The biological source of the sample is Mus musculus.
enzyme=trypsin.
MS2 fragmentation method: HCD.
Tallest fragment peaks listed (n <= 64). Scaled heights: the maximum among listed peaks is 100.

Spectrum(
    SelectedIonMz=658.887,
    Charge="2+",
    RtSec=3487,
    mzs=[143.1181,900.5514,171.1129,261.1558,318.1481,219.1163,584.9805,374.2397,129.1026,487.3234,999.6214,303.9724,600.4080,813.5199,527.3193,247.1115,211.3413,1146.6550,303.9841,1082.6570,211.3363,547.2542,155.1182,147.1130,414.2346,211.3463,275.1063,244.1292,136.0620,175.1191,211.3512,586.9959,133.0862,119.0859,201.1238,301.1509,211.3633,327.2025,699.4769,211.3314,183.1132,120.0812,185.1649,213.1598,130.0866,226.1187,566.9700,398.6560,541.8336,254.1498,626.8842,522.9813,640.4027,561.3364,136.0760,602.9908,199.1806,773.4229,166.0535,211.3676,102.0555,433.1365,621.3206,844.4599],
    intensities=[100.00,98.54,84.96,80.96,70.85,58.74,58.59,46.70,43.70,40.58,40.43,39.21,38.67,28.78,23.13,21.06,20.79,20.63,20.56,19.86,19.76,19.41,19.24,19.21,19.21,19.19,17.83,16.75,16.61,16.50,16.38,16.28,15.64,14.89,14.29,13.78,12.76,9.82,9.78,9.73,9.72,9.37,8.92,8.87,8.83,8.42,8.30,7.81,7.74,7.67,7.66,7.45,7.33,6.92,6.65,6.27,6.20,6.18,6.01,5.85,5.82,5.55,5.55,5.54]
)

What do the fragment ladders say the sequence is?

A precursor at m/z 658.887 with charge 2+ means a neutral mass of 1315.759 Da.

With water plus a proton (19.018) as the starting point, the y ladder from the C-terminus reads:
y1 147.1130: +128.0952 = K
y2 261.1558: +114.0428 = N
y3 374.2397: +113.0839 = L/I
y4 487.3234: +113.0837 = L/I
y5 600.4080: +113.0846 = L/I
y6 699.4769: +99.0689 = V
y7 813.5199: +114.0430 = N
y8 900.5514: +87.0315 = S
y9 999.6214: +99.0700 = V
y10 1146.6550: +147.0336 = M(+15.99)
Gap between the last y ion and the whole peptide (MH+): 170.11 = a gap consistent with A + V, or G + L/I

b ions, from the N-terminus, starting at a proton (1.007):
b2 171.1129: +170.1056 = a gap consistent with A + V, or G + L/I
b3 318.1481: +147.0352 = M(+15.99)

That gives [170.1056]M[+15.9949]VSNVLLLNK; these steps do not settle the rest. L is written for L/I.

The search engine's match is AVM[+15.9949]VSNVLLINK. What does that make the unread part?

- AV: calculated 170.106, observed 170.1056
The peptide's calculated mass is 1315.753 Da.

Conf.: firm
Peak labels:
| m/z | ion |
|---|---|
| 129.1026 | y1-H2O |
| 130.0866 | y1-NH3 |
| 143.1181 | a2 |
| 147.1130 | y1 |
| 171.1129 | b2 |
| 185.1649 | int VL-CO |
| 213.1598 | int VL |
| 219.1163 | int VM[+15.9949]-CO |
| 244.1292 | y2-NH3 |
| 247.1115 | int VM[+15.9949] |
| 254.1498 | b3-CH4SO |
| 261.1558 | y2 |
| 301.1509 | int VSN |
| 318.1481 | b3 |
| 327.2025 | int NVL |
| 374.2397 | y3 |
| 414.2346 | int SNVL |
| 487.3234 | y4 |
| 600.4080 | y5 |
| 626.8842 | precursor-CH4SO^2 |
| 699.4769 | y6 |
| 813.5199 | y7 |
| 900.5514 | y8 |
| 999.6214 | y9 |
| 1082.6570 | y10-CH4SO |
| 1146.6550 | y10 |